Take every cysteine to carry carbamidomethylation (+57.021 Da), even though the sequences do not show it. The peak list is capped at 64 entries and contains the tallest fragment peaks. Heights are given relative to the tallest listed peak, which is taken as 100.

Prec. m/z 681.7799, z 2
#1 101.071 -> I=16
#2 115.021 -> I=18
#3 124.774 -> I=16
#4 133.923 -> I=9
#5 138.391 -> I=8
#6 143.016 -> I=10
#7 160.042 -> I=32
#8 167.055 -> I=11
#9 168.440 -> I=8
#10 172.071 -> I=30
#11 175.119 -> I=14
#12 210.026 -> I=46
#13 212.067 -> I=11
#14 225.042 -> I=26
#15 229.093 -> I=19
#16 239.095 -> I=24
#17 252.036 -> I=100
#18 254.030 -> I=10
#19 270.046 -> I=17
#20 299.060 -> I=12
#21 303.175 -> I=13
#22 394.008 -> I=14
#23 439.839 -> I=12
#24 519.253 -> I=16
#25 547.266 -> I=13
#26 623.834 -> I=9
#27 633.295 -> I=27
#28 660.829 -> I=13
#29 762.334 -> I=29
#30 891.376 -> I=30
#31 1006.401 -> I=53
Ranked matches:
  NGGQDEENSEQR (confidence 99%)
Modifications: none
Elemental formula: C50H79N19O26
Intensity explained: 39%
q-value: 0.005
Precursor neutral mass: 1361.545 Da
Residues whose order the peaks leave open: N1-G2, S9-E10
Assignments: 175.12 y1, 303.18 y2, 519.25 y4, 633.30 y5, 762.33 y6, 891.38 y7, 1006.40 y8, 172.07 b2, 229.09 b3, 212.07 b3-NH3, 101.07 imm Q

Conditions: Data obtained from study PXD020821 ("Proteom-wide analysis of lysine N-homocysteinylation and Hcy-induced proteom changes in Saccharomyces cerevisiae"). Digestion protease: trypsin. Spectrometer: Q Exactive.